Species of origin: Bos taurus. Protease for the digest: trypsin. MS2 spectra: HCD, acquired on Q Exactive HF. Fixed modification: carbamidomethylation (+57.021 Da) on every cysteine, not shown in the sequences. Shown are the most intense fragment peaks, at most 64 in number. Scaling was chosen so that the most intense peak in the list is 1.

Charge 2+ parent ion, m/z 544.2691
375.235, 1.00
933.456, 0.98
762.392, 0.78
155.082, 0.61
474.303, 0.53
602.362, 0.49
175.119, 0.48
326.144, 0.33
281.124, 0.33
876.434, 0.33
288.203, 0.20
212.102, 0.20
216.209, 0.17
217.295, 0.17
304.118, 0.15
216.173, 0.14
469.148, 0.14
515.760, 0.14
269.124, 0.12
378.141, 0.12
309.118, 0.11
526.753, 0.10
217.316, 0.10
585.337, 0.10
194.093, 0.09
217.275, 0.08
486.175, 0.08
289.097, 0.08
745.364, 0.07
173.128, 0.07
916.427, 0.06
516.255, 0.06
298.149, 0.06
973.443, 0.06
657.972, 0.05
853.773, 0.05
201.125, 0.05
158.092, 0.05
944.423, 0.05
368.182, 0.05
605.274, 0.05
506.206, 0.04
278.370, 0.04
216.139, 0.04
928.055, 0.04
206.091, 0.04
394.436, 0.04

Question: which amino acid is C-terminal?
R = arginine.

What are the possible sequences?
GPGNCQVSLR
Probability: 99%

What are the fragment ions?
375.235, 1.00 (y(3))
933.456, 0.98 (y(8))
762.392, 0.78 (y(6))
155.082, 0.61 (b(2))
474.303, 0.53 (y(4))
602.362, 0.49 (y(5))
175.119, 0.48 (y(1))
326.144, 0.33 (b(4))
281.124, 0.33 (?)
876.434, 0.33 (y(7))
288.203, 0.20 (y(2))
212.102, 0.20 (b(3))
216.209, 0.17 (?)
217.295, 0.17 (?)
304.118, 0.15 (?)
216.173, 0.14 (?)
469.148, 0.14 (b(5)-NH3)
515.760, 0.14 (y(9)²⁺)
269.124, 0.12 (internal-PGN)
378.141, 0.12 (?)
309.118, 0.11 (b(4)-NH3)
526.753, 0.10 (?)
217.316, 0.10 (?)
585.337, 0.10 (y(5)-NH3)
194.093, 0.09 (b(3)-H2O)
217.275, 0.08 (?)
486.175, 0.08 (b(5))
289.097, 0.08 (internal-CQ)
745.364, 0.07 (y(6)-NH3)
173.128, 0.07 (internal-SL-CO)
916.427, 0.06 (y(8)-NH3)
516.255, 0.06 (?)
298.149, 0.06 (a(4))
973.443, 0.06 (?)
657.972, 0.05 (?)
853.773, 0.05 (?)
201.125, 0.05 (internal-SL)
158.092, 0.05 (y(1)-NH3)
944.423, 0.05 (?)
368.182, 0.05 (?)
605.274, 0.05 (?)
506.206, 0.04 (?)
278.370, 0.04 (?)
216.139, 0.04 (?)
928.055, 0.04 (?)
206.091, 0.04 (?)
394.436, 0.04 (?)

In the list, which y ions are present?
y1, y2, y3, y4, y5, y6, y7, y8 and y9.

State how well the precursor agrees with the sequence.
Against the calculated m/z of 544.2693, the error is -0.3 ppm.